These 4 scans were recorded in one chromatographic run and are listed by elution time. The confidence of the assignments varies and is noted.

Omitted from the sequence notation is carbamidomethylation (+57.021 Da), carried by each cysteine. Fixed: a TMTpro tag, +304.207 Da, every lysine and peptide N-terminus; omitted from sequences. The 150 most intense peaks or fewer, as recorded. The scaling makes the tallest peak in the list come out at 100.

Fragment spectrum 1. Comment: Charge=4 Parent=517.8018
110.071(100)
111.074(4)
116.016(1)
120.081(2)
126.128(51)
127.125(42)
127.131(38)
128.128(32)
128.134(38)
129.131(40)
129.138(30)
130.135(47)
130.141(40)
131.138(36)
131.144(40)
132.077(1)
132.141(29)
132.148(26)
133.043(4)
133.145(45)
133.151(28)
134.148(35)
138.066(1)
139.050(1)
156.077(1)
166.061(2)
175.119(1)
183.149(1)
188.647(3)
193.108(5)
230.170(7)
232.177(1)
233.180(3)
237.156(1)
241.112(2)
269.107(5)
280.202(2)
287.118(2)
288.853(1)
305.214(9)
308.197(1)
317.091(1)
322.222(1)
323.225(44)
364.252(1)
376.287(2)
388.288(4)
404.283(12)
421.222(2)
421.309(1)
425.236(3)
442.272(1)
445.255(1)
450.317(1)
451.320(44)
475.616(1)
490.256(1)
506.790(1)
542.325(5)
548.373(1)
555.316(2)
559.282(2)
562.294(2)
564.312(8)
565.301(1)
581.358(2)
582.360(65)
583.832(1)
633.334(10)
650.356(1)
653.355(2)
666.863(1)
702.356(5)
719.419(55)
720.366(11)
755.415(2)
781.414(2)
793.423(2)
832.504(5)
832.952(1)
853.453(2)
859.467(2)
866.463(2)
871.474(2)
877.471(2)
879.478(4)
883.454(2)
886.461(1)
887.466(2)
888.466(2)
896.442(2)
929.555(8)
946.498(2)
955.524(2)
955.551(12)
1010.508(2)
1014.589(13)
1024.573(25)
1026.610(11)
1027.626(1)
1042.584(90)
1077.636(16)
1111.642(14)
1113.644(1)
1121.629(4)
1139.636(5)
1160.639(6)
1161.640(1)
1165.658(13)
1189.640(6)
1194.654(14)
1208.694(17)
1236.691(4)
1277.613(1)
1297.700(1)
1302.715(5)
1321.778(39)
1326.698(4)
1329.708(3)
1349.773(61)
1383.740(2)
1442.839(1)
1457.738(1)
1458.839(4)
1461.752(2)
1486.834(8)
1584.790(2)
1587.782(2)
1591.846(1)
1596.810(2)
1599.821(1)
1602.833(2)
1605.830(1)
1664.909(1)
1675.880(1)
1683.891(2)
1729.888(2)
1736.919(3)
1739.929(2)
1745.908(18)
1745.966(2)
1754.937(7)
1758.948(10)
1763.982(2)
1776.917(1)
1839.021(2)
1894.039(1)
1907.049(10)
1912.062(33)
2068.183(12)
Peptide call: no reliable match

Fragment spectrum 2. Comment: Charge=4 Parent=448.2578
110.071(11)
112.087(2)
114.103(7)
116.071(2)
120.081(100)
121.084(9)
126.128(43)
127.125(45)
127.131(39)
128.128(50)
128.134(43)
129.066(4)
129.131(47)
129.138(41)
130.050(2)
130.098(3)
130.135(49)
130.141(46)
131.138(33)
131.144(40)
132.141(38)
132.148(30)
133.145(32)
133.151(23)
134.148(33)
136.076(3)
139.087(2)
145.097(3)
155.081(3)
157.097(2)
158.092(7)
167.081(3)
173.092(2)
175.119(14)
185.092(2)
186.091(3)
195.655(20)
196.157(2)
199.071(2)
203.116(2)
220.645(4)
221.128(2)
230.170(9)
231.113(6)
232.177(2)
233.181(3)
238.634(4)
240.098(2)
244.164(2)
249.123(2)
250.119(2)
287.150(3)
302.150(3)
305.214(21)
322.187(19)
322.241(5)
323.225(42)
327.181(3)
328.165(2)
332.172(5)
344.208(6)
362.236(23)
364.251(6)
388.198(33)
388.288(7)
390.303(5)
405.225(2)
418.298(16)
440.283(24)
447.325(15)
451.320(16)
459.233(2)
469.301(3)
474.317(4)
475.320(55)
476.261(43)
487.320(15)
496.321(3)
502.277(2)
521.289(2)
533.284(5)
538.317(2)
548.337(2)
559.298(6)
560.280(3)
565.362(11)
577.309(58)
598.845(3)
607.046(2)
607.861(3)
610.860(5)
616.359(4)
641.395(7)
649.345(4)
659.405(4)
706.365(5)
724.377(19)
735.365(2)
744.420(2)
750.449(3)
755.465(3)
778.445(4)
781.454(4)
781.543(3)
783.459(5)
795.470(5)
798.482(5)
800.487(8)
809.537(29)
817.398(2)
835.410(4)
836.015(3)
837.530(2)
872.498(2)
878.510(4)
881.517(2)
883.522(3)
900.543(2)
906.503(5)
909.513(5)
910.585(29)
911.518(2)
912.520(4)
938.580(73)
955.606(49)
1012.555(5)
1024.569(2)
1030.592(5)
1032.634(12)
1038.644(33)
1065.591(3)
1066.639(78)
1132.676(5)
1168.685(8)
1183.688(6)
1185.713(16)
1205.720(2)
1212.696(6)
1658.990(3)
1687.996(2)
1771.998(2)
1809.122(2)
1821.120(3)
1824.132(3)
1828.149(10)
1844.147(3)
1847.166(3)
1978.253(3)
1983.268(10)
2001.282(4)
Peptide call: none found

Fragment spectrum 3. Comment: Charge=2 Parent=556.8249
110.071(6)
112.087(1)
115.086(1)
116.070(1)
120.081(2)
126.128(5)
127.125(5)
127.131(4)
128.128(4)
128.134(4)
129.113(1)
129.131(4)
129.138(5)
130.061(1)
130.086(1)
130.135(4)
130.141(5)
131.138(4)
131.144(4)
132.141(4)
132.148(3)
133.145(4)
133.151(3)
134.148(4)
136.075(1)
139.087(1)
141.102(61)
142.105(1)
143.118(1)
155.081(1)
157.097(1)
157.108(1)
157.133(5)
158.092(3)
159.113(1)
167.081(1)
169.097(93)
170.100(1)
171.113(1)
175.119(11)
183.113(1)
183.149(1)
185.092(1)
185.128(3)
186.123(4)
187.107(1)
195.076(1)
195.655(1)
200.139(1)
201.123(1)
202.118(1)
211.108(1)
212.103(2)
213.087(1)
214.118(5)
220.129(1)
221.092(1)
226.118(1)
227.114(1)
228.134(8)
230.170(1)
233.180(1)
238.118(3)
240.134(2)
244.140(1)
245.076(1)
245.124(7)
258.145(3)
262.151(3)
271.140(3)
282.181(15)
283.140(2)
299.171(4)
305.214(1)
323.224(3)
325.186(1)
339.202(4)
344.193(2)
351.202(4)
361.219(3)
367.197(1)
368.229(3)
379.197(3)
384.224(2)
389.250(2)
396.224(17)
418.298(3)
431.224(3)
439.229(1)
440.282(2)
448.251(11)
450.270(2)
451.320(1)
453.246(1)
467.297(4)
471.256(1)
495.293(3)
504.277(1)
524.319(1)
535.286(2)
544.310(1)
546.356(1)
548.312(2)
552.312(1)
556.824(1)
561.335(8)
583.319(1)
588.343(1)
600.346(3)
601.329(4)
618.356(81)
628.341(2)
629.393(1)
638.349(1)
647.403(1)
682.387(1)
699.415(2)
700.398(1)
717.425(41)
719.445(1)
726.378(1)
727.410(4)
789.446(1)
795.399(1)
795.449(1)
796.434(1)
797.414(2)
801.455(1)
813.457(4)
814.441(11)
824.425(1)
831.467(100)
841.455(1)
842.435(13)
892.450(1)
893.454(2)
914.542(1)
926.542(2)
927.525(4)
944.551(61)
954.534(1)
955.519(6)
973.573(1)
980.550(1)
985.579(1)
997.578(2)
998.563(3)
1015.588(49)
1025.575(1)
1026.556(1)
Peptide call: unassigned

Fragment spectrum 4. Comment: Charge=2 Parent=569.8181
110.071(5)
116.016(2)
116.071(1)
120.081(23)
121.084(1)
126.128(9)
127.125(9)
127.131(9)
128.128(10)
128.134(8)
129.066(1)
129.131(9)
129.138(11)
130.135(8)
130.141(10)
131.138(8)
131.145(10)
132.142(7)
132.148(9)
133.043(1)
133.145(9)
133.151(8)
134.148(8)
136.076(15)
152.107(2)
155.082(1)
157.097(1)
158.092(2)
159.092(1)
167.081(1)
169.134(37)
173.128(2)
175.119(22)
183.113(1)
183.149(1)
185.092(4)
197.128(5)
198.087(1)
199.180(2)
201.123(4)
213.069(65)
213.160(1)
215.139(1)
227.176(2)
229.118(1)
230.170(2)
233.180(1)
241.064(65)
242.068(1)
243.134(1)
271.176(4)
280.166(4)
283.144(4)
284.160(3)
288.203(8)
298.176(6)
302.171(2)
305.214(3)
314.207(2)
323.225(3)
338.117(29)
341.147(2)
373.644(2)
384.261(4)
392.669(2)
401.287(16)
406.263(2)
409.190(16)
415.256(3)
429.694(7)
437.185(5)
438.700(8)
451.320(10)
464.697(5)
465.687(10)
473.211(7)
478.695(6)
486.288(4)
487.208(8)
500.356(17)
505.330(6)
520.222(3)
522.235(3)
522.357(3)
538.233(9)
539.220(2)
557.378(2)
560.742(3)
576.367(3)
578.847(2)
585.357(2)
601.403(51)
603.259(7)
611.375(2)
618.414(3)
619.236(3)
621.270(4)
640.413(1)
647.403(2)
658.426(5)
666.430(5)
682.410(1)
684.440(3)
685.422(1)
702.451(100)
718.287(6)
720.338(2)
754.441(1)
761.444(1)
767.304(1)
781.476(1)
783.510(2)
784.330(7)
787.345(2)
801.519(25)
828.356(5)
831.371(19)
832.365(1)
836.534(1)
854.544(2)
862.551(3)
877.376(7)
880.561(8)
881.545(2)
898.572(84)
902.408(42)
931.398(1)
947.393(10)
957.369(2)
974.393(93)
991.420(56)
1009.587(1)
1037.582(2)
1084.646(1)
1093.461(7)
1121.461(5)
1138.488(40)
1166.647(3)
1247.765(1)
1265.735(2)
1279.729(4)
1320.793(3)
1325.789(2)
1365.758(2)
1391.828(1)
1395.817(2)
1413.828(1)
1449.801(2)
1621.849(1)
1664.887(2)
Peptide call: no peptide assigned

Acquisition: The sample analysed here came from Rattus norvegicus. Conditions of this sample: material: hippocampus; time: young adult (8 weeks old at start); tmt mix: ethanol gavage and water gavage rats; fraction: 23. For digestion, trypsin was used. MS/MS acquired on Q Exactive HF.